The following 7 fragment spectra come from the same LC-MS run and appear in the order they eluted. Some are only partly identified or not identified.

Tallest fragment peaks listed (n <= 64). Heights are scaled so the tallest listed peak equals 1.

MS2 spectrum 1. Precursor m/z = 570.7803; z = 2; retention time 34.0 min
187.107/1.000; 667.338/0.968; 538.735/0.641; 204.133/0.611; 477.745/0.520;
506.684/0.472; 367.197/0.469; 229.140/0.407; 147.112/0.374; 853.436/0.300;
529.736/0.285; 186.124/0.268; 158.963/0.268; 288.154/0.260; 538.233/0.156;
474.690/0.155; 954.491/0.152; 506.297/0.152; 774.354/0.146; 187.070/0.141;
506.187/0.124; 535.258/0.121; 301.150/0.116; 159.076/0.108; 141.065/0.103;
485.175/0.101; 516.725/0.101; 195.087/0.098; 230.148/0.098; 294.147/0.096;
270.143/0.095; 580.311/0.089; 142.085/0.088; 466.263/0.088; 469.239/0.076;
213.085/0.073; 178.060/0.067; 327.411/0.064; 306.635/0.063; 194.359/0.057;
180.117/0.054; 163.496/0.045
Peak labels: 147.11 y1+ +K, 204.13 y2+ +G, 367.20 y3+ +Y, 466.26 y4+ +V, 580.31 y5+ +N, 667.34 y6+ +S, 853.44 y7+ +K(cm), 954.49 y8+ +T, 477.75 y8++, 535.26 y9++ +D, 187.07 b2+ +AD, 774.35 b7+, 186.12 y2-H2O+, 187.11 y2-NH3+, 159.08 a2+, 270.14 internal TK(cm)-H2O, 288.15 internal TK(cm), 301.15 internal SNV
Leading candidate: ADTK(cm)SNVYGK (75%)

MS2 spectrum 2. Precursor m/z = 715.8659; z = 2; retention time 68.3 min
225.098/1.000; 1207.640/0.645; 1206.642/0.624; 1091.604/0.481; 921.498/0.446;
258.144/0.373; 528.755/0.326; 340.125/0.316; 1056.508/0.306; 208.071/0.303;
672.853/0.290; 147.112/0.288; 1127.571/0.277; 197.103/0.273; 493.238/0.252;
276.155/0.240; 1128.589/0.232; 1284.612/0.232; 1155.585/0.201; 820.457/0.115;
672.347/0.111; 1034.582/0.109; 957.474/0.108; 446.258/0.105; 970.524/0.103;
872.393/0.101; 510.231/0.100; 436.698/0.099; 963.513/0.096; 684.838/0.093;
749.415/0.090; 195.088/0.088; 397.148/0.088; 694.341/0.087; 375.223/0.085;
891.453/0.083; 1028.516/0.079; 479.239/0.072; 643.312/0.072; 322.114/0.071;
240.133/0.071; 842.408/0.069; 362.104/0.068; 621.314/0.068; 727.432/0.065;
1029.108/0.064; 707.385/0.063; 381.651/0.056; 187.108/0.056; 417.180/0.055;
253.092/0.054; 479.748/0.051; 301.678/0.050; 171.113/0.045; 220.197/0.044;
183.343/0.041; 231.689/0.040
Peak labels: -
Leading candidate: not identified

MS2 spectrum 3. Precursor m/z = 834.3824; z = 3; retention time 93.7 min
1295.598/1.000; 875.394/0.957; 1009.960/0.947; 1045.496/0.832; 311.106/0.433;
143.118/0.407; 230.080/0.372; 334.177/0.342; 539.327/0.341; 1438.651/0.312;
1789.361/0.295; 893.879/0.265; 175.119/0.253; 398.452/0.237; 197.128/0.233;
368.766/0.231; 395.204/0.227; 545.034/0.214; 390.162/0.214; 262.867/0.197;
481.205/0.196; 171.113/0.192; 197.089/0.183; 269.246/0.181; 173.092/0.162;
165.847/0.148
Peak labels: 175.12 y1+ +R, 395.20 y3+ +GY, 875.39 y7+, 1045.50 y9+ +GI, 1295.60 y11+ +SY, 171.11 b2+ +VA, 334.18 b3+ +Y, 481.21 b4+ +M(ox), 893.88 y15-NH3++, 143.12 a2+, 311.11 internal YM(ox)
Leading candidate: VAYM(ox)LTQDQHSYGISYTEGYR isolated at M+3 (35%); or VAYM(ox)LTQ(deam)DQHSYGISYTEGYR isolated at M+2 (30%); or VAYM(ox)LTQDQ(deam)HSYGISYTEGYR isolated at M+2 (25%)
A deamidated peptide is hard to tell from a heavier isotope of the unmodified one.

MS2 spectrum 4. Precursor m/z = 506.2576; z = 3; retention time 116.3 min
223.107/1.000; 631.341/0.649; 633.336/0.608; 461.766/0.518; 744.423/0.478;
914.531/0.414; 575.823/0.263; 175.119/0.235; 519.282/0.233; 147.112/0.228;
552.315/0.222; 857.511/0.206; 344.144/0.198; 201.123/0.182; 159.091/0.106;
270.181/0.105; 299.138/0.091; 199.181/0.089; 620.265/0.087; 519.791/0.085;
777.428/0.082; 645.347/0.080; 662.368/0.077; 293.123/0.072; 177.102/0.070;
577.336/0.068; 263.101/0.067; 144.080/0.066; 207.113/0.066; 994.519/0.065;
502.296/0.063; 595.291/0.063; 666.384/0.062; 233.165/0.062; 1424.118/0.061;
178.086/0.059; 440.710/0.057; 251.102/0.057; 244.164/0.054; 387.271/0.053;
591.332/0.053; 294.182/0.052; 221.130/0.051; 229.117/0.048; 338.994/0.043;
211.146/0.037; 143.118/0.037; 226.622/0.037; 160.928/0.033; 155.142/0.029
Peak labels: 175.12 y1+ +R, 591.33 y4+ +PYR, 662.37 y5+ +A, 461.77 y7++ +FL, 519.28 y8++ +D, 575.82 y9++ +L, 633.34 y10++ +D, 251.10 b2+ +SY, 645.35 y5-NH3+, 223.11 a2+, 201.12 internal DL-CO, 229.12 internal DL, 263.10 internal DF, 344.14 internal DLD
Leading candidate: SYDLDFLAPYRR isolated at M+1 (99%)
PTMs: none
Theoretical neutral mass: 1514.7518 Da

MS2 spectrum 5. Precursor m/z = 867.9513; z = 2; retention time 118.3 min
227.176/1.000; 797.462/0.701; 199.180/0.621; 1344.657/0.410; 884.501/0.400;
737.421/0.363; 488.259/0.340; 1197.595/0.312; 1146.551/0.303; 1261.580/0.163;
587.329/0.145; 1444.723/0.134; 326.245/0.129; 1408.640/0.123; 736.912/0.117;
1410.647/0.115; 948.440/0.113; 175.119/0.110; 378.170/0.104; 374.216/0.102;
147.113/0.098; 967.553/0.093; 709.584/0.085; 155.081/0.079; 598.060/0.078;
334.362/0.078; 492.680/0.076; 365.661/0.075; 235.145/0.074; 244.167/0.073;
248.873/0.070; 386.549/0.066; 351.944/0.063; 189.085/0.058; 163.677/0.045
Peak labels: 175.12 y1+ +R, 374.22 y3+ +AQ, 488.26 y4+ +N, 587.33 y5+ +V, 797.46 y7+ +PI, 884.50 y8+ +S, 1146.55 y10+ +DM(ox), 1261.58 y11+ +D, 1408.64 y12+ +F, 227.18 b2+ +IL, 326.25 b3+ +V, 1197.60 y11-CH4SO+, 1344.66 y12-CH4SO+, 199.18 a2+
Leading candidate: ILVFDDM(ox)SPIVNAQR isolated at M+1 (99%)
PTMs: oxidation on M7
Theoretical neutral mass: 1732.8818 Da

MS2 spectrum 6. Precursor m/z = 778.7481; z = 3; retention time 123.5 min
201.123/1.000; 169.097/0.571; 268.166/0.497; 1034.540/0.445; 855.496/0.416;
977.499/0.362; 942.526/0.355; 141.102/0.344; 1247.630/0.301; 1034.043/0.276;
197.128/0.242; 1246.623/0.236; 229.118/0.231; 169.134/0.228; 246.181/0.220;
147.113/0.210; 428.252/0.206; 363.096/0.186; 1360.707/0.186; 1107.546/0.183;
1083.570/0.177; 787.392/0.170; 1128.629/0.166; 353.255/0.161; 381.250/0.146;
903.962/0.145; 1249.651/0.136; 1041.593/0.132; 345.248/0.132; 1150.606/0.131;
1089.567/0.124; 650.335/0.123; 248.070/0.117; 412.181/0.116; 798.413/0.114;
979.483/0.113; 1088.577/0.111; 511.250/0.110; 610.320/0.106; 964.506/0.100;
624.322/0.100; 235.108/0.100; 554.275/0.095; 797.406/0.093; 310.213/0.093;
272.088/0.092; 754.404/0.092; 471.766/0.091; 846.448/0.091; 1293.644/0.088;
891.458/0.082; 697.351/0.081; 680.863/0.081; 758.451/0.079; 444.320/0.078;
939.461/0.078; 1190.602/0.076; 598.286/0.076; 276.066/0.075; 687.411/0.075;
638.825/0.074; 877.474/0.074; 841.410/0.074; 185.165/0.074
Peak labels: 147.11 y1+ +K, 246.18 y2+ +V, 345.25 y3+ +V, 444.32 y4+ +V, 687.41 y6+ +NE, 758.45 y7+ +A, 855.50 y8+ +P, 428.25 y8++, 942.53 y9+ +S, 471.77 y9++, 1041.59 y10+ +V, 1128.63 y11+ +S, 903.96 y17++, 977.50 y18++ +F, 1034.04 y19++ +I, 1083.57 y20++ +V, 169.10 b2+ +AP, 268.17 b3+ +V, 381.25 b4+ +I, 979.48 b9+, 1107.55 b10+ +Q, 1293.64 b12+ +VS, 141.10 a2+, 353.26 a4+, 169.13 internal PV-CO, 197.13 internal PV, 201.12 internal TV, 229.12 internal EV, 310.21 internal PVI, 412.18 internal PANE, 511.25 internal PANEV, 610.32 internal PANEVV, 1034.54 y19++ isotope
Leading candidate: APVIFDNTVQVSVSPANEVVVK + a sodium ion in place of a proton (+21.982 Da) (site open) (90%)

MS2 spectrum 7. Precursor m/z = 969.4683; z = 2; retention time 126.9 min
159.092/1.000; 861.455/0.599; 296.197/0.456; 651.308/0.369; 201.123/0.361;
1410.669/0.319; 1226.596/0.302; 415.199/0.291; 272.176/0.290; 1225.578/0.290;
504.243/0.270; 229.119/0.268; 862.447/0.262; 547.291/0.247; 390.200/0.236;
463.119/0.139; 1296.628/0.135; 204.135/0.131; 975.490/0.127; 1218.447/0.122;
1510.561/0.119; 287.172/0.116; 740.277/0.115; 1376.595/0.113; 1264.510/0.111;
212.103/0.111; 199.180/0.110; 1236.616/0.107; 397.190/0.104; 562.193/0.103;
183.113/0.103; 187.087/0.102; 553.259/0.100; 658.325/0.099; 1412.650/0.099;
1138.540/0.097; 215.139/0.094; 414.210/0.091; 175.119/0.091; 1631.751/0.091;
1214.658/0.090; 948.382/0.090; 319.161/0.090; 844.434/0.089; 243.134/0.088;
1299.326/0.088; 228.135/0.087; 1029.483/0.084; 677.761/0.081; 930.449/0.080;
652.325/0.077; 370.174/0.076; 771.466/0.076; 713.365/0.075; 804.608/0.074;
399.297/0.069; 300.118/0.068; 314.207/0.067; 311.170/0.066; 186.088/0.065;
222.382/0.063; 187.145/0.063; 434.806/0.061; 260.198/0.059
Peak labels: 204.14 y2+ +GK, 319.16 y3+ +D, 390.20 y4+ +A, 504.24 y5+ +N, 651.31 y6+ +F, 861.46 y8+ +PI, 975.49 y9+ +N, 1225.58 y11+ +SY, 1296.63 y12+ +A, 1410.67 y13+ +N, 229.12 b2+ +EV, 415.20 b3+ +W, 713.37 b6+ +INA, 397.19 b3-H2O+, 201.12 a2+, 186.09 internal NA, 212.10 internal NP, 228.14 internal IN, 658.33 internal PIFNAD, 159.09 immonium W
Leading candidate: EVWINASYNPIFNADGK (90%)
PTMs: none
Theoretical neutral mass: 1936.9319 Da

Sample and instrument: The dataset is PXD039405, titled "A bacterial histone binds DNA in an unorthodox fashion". Recorded for this sample: organism: Bdellovibrio bacteriovorus; material: cells; extract: whole cell extract; method: Q Exactive, HCD, 120 min gradient. Digest: trypsin. Fragmentation used: HCD.